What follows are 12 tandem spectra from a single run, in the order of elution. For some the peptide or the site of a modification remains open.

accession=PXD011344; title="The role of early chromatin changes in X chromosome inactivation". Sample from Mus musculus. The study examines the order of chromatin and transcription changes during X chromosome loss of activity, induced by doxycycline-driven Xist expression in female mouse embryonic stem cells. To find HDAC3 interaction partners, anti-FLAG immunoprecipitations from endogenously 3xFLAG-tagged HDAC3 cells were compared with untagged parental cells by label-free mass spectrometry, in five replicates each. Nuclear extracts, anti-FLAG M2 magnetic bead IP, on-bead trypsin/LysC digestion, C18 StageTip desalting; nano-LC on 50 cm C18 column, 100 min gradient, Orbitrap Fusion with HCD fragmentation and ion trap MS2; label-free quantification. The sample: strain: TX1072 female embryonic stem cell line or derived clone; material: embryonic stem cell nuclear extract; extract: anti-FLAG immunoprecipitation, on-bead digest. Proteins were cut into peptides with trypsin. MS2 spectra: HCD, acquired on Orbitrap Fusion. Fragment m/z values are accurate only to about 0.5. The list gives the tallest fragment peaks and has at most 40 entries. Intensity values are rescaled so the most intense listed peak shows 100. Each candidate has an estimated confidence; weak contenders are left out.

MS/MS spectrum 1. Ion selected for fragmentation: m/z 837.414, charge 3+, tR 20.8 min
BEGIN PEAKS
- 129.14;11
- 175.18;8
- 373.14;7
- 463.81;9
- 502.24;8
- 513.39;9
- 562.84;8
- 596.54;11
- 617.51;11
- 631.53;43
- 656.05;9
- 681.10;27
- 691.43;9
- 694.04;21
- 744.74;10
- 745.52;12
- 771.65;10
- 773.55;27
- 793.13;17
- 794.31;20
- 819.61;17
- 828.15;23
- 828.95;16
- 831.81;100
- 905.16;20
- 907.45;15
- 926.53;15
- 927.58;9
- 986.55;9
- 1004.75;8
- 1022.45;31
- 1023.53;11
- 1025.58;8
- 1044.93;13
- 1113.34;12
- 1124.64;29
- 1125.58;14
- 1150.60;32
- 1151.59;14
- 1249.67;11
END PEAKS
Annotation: 175.18 y(1) | 907.45 y(9) | 1022.45 y(10) | 1150.60 y(11) | 1249.67 y(12) | 694.04 y(13)++ | 793.13 y(15)++ | 1044.93 y(20)++ | 1113.34 y(21)++ | 926.53 b(8) | 463.81 b(8)++ | 1025.58 b(9) | 513.39 b(9)++ | 1124.64 b(10) | 562.84 b(10)++ | 631.53 b(11)++ | 681.10 b(12)++ | 744.74 b(13)++ | 502.24 b(4)-H2O | 831.81 parent-H2O+++ | 927.58 b(8) 13C | 1023.53 y(10) 13C | 1125.58 b(10) 13C | 1151.59 y(11) 13C
Potential peptides:
#1 ERHPGSFDVVHVKDANGNGFATR	90%
Backbone bonds with an ion: 10 of 22 | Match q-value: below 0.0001 | Neutral mass: 2509.220 Da

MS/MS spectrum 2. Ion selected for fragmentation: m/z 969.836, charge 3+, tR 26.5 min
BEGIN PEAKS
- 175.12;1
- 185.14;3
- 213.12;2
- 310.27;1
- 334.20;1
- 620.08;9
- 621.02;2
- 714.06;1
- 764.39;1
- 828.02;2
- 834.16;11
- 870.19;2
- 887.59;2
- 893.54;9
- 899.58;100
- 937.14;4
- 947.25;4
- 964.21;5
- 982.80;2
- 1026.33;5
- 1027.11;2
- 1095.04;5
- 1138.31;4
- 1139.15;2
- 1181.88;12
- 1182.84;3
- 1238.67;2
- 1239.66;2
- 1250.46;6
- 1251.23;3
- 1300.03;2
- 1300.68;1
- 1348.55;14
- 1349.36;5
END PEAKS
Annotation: 175.12 y(1) | 764.39 y(7) | 893.54 y(8) | 947.25 y(17)++ | 982.80 y(18)++ | 1026.33 y(19)++ | 1095.04 y(20)++ | 1138.31 y(21)++ | 1181.88 y(22)++ | 1250.46 y(23)++ | 834.16 y(23)+++ | 1348.55 y(25)++ | 937.14 y(26)+++ | 213.12 b(2) | 310.27 b(3) | 185.14 a(2) | 899.58 b(17)-H2O++ or y(25)+++ | 964.21 parent-H2O+++
Potential peptides:
#1 VIPVHSSHSAPIRPSYSAQEGLAGYQR	90%
Backbone bonds with an ion: 13 of 26 | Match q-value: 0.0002 | Neutral mass: 2906.486 Da

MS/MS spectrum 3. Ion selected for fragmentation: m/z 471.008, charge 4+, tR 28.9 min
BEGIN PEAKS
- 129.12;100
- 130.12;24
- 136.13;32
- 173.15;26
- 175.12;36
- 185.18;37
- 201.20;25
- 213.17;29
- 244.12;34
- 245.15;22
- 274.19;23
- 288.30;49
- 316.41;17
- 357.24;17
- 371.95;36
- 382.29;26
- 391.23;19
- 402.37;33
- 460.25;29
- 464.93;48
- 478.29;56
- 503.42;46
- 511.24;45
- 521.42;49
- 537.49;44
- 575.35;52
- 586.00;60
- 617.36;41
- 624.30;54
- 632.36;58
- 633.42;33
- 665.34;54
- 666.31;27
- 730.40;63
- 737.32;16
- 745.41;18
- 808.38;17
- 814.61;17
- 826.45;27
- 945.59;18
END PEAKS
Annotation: 175.12 y(1) | 274.19 y(2) | 402.37 y(3) | 503.42 y(4) | 745.41 y(6) | 945.59 y(8) | 537.49 y(9)++ | 511.24 b(4) | 624.30 b(5) | 737.32 b(6) | 808.38 b(7) | 382.29 b(3) or y(10)+++
Potential peptides:
#1 HEDELLAKEAELTKVR	99%
Backbone bonds with an ion: 10 of 15 | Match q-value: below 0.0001 | Neutral mass: 1880.003 Da

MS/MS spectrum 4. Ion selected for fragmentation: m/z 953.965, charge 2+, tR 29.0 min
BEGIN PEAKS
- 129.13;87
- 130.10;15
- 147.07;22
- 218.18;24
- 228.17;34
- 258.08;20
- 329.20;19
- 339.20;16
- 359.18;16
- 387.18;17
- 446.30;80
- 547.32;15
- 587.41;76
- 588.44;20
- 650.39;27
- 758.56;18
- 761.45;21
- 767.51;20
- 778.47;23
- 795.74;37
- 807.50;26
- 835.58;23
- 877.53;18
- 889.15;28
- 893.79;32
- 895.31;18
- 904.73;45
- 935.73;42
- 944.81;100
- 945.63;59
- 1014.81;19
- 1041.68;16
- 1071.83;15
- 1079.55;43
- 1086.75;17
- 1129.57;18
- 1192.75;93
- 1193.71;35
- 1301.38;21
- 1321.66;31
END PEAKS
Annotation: 147.07 y(1) | 218.18 y(2) | 446.30 y(4) | 547.32 y(5) | 650.39 y(6) | 778.47 y(7) | 877.53 y(8) | 1079.55 y(10) | 1192.75 y(11) | 1321.66 y(12) | 904.73 y(16)++ | 228.17 b(2) | 329.20 b(3) | 1129.57 b(10) | 129.13 y(1)-H2O | 761.45 y(7)-NH3 | 944.81 parent-H2O++ | 1193.71 y(11) 13C
Potential peptides:
#1 VKTEQELDSVQCTPMAK	99%
Backbone bonds with an ion: 13 of 16 | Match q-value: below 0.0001 | Neutral mass: 1905.915 Da

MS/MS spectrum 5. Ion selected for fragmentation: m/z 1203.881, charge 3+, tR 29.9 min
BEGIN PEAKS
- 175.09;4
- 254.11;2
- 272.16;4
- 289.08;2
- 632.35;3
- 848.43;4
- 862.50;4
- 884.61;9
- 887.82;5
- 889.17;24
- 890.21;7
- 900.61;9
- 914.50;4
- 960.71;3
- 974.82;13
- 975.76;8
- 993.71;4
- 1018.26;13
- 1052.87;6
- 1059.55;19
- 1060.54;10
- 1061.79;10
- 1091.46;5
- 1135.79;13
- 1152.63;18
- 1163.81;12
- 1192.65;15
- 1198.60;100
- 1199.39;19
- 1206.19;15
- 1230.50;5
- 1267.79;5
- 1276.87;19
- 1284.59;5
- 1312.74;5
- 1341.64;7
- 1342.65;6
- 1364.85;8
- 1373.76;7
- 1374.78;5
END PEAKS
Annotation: 175.09 y(1) | 289.08 y(2) | 632.35 y(5) | 848.43 y(7) | 1059.55 y(9) | 1284.59 y(11) | 1341.64 y(12) | 900.61 y(16)++ | 254.11 b(2) | 1018.26 b(19)++ | 1061.79 b(20)++ | 1163.81 b(22)++ | 272.16 y(2)-NH3 | 1192.65 y(22)-H2O++ | 1060.54 y(9) 13C | 1342.65 y(12) 13C
Potential peptides:
#1 RPFAVTSQSFSSNSEGQHSSFGPQPNSENTQNR	90%
Backbone bonds with an ion: 11 of 32 | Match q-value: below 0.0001 | Neutral mass: 3608.621 Da

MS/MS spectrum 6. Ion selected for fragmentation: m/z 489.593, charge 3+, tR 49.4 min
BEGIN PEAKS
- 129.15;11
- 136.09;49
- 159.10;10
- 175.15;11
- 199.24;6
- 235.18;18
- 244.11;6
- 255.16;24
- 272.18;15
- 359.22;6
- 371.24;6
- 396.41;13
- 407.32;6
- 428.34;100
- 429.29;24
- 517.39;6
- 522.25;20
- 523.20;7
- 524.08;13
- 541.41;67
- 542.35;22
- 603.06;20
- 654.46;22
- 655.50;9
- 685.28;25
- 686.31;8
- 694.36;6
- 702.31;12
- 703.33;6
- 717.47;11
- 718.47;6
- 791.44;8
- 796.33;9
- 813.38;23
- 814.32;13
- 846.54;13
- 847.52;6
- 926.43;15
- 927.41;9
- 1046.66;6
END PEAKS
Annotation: 175.15 y(1) | 541.41 y(4) | 371.24 y(10)+++ | 244.11 b(2) | 1046.66 b(10)-NH3 | 428.34 b(4) or b(8)++ | 926.43 y(8) or b(9) | 542.35 y(4) 13C
Potential peptides:
#1 QDLALQDAAHKTR	50%
Neutral mass: 1465.757 Da

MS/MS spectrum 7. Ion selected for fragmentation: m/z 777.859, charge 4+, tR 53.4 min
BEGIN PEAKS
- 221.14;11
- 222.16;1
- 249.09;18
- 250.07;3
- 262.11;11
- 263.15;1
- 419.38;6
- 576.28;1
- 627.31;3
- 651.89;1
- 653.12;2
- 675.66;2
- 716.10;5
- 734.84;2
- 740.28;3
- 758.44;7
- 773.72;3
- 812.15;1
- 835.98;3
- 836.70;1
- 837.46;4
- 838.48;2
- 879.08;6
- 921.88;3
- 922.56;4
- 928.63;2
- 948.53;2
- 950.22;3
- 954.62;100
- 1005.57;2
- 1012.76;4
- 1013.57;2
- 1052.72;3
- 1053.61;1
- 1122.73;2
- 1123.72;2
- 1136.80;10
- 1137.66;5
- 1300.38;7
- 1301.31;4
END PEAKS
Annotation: 262.11 y(2) | 627.31 y(5) | 740.28 y(6) | 837.46 y(7) | 419.38 y(7)++ | 1005.57 y(9) | 879.08 y(22)+++ | 249.09 b(2) | 1052.72 b(17)++ | 1136.80 b(19)++ | 221.14 a(2) | 838.48 y(7) 13C
Potential peptides:
#1 (-17.03)-QHPEEASERGYFQRFEEPAPLSYDSR	90%
Backbone bonds with an ion: 7 of 25 | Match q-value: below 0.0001 | Neutral mass: 3107.407 Da

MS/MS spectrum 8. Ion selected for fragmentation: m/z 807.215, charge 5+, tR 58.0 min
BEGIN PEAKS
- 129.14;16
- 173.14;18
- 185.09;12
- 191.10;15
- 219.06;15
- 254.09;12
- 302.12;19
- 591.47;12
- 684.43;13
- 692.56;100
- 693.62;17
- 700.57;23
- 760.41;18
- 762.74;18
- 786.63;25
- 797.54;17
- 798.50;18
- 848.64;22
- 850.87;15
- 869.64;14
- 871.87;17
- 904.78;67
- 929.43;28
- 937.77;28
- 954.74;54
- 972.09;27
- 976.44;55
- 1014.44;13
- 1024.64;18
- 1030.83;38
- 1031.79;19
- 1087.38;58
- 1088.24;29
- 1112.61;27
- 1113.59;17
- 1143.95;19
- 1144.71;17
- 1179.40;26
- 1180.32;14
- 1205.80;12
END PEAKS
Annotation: 797.54 y(7) | 937.77 y(16)++ | 1030.83 y(18)++ | 1087.38 y(19)++ | 1143.95 y(20)++ | 1179.40 y(21)++ | 786.63 y(21)+++ | 871.87 y(24)+++ | 219.06 b(2) | 129.14 y(1)-H2O | 302.12 b(3)-H2O | 191.10 a(2)
Potential peptides:
#1 MSTVSQSLKEAQEANAAILADHRQGQEEIVSLHAEIK	90%
Backbone bonds with an ion: 8 of 36 | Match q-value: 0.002 | Neutral mass: 4031.039 Da

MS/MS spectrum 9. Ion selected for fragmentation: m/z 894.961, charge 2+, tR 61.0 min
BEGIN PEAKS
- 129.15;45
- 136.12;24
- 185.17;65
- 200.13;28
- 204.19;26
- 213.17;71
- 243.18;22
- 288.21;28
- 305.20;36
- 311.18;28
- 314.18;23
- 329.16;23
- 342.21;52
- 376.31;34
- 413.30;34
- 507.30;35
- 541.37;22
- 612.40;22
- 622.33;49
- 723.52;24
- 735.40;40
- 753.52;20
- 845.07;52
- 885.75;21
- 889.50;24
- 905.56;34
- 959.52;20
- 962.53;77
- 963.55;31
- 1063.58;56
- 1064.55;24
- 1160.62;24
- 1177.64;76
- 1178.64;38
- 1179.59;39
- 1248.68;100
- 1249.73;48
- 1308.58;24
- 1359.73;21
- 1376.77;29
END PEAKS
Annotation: 204.19 y(2) | 305.20 y(3) | 376.31 y(4) | 507.30 y(5) | 622.33 y(6) | 735.40 y(7) | 905.56 y(9) | 962.53 y(10) | 1063.58 y(11) | 1177.64 y(12) | 1248.68 y(13) | 1376.77 y(14) | 213.17 b(2) | 342.21 b(3) | 413.30 b(4) | 541.37 b(5) | 612.40 b(6) | 129.15 y(1)-H2O | 288.21 y(3)-NH3 | 1160.62 y(12)-NH3 | 1359.73 y(14)-NH3 | 185.17 a(2) | 314.18 a(3) | 963.55 y(10) 13C | 1064.55 y(11) 13C | 1178.64 y(12) 13C | 1249.73 y(13) 13C
Potential peptides:
#1 VLEAQANTGGIIDMATGK	99%
Backbone bonds with an ion: 14 of 17 | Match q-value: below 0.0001 | Neutral mass: 1787.907 Da

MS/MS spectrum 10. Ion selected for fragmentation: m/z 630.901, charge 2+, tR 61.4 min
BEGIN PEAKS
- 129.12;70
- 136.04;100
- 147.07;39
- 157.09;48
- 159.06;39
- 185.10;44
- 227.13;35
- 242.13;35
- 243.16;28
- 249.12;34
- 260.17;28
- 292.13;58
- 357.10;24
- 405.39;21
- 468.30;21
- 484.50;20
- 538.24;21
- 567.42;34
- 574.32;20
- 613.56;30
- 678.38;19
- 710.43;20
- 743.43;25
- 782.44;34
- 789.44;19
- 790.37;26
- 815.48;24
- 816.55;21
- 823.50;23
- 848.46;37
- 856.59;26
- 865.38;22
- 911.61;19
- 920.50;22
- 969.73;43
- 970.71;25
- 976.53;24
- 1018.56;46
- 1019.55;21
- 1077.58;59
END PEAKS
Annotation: 147.07 y(1) | 260.17 y(2) | 743.43 y(6) | 856.59 y(7) | 969.73 y(8) | 292.13 b(2) | 405.39 b(3) | 129.12 y(1)-H2O | 242.13 y(2)-H2O | 970.71 y(8) 13C
Potential peptides:
#1 YQLLLKELLK	99%
Backbone bonds with an ion: 5 of 9 | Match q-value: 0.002 | Neutral mass: 1259.787 Da

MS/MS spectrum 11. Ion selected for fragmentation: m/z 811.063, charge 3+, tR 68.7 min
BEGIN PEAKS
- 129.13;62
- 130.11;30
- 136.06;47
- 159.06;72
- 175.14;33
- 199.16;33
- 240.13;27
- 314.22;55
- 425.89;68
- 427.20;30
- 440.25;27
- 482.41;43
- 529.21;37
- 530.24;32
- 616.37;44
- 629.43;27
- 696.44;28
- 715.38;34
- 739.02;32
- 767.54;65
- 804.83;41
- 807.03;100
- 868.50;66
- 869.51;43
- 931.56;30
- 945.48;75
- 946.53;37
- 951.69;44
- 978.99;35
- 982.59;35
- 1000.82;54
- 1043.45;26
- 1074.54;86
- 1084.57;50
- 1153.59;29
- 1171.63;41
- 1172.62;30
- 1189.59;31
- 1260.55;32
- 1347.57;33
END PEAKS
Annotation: 529.21 y(5) | 616.37 y(6) | 715.38 y(7) | 945.48 y(9) | 1074.54 y(10) | 1260.55 y(11) | 1347.57 y(12) | 696.44 b(7) | 767.54 b(8) | 1084.57 b(11) | 1171.63 b(12) | 739.02 b(21)+++ | 129.13 y(1)-H2O | 1153.59 b(12)-H2O | 868.50 b(9) or y(16)++ | 159.06 W immonium | 946.53 y(9) 13C | 1172.62 b(12) 13C
Potential peptides:
#1 GRLANLAATICSWEDDVSHSSAK	99%
Backbone bonds with an ion: 10 of 22 | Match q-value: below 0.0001 | Neutral mass: 2430.167 Da

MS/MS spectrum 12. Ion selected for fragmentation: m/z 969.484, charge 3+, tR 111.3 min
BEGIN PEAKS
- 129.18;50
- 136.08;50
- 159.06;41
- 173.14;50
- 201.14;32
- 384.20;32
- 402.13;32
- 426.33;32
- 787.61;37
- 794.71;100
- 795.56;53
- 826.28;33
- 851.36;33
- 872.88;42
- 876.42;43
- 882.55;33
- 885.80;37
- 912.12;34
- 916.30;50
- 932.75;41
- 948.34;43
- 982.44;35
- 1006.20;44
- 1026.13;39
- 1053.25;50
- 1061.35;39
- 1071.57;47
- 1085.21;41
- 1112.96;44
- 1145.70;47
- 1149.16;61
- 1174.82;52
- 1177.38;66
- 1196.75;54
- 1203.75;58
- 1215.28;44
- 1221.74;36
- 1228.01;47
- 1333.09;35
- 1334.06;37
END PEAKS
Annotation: 794.71 y(14)++ | 932.75 y(16)++ | 982.44 y(17)++ | 1061.35 y(19)++ | 1203.75 y(22)++ | 201.14 b(2) | 402.13 b(4) | 129.18 y(1)-H2O | 384.20 b(4)-H2O | 173.14 a(2) | 136.08 Y immonium
Potential peptides:
#1 SINSVDGLASVLYPGCDTLDKVFMYAK	90%
Backbone bonds with an ion: 7 of 26 | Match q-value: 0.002 | Neutral mass: 2905.430 Da